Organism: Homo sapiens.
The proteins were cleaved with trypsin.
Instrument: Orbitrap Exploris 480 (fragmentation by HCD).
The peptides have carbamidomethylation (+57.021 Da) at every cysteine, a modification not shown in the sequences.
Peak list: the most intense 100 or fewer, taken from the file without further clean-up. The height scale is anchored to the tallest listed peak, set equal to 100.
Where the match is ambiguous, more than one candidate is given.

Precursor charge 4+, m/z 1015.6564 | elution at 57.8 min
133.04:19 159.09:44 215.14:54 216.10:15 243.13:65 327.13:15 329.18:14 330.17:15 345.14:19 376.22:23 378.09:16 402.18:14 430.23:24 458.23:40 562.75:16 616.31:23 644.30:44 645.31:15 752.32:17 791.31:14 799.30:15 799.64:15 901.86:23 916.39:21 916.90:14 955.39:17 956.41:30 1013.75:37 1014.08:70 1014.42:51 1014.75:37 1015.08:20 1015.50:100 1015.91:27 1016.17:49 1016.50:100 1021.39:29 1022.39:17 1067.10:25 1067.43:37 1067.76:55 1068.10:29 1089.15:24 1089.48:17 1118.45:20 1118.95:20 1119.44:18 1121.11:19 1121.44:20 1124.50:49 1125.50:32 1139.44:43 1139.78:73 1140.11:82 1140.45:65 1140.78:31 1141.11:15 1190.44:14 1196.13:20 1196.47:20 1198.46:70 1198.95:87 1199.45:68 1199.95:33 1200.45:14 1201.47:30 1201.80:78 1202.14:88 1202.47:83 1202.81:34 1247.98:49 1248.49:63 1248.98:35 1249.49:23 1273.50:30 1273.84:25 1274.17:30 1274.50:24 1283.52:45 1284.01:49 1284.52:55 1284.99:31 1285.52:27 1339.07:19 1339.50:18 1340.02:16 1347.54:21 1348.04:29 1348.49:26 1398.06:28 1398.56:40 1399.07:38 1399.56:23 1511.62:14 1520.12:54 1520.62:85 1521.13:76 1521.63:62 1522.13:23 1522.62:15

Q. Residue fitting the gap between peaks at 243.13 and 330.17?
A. The step is 87.04; serine (S) has residue mass 87.03 and matches it.

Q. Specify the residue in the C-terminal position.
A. K, lysine.

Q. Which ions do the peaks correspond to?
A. 133.04 imm(C(cam)), 159.09 imm(W), 215.14 a2, 216.10 int(SGA), 243.13 b2, 327.13 int(DTQ-H2O), 330.17 b3, 345.14 int(DTQ), 376.22 y3, 402.18 int(SGAW), 430.23 a5, 458.23 b5, 562.75 y10 2+, 616.31 a6, 644.30 b6, 645.31 b6 13C, 752.32 y6, 791.31 y13 2+, 799.30 y19 3+, 799.64 y19 3+ 13C, 916.39 y15 2+, 956.41 y8, 1013.75 y25 3+, 1014.08 y25 3+ 13C, 1014.42 y25 3+ 13C2, 1014.75 y25 3+ 13C3, 1021.39 b9, 1022.39 b9 13C, 1067.10 y26 3+, 1067.43 y26 3+ 13C, 1067.76 y26 3+ 13C2, 1068.10 y26 3+ 13C3, 1118.45 b10, 1124.50 y10, 1125.50 y10 13C, 1139.44 y28 3+, 1139.78 y28 3+ 13C, 1140.11 y28 3+ 13C2, 1140.45 y28 3+ 13C3, 1198.46 y19 2+, 1198.95 y19 2+ 13C, 1199.45 y19 2+ 13C2, 1199.95 y19 2+ 13C3, 1201.47 y29 3+, 1201.80 y29 3+ 13C, 1202.14 y29 3+ 13C2, 1202.47 y29 3+ 13C3, 1247.98 y20 2+, 1248.49 y20 2+ 13C, 1283.52 y21 2+, 1284.01 y21 2+ 13C, 1284.52 y21 2+ 13C2, 1347.54 y22 2+, 1348.04 y22 2+ 13C, 1398.06 y23 2+, 1398.56 y23 2+ 13C, 1399.07 y23 2+ 13C2, 1399.56 y23 2+ 13C3, 1511.62 y25-NH3 2+, 1520.12 y25 2+, 1520.62 y25 2+ 13C, 1521.13 y25 2+ 13C2, 1521.63 y25 2+ 13C3

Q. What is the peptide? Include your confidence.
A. LQ[Deamidated]SGAWGCCPFTQAVCCEDHIHCCPAGFTCDTQK [98%]

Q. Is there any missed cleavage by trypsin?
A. It has none.

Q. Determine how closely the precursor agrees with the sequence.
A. Error -1.6 ppm vs. calculated m/z 1015.6581.

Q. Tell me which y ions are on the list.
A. y3, y6, y8, y10, y13, y15, y19, y20, y21, y22, y23, y25, y26, y28 and y29.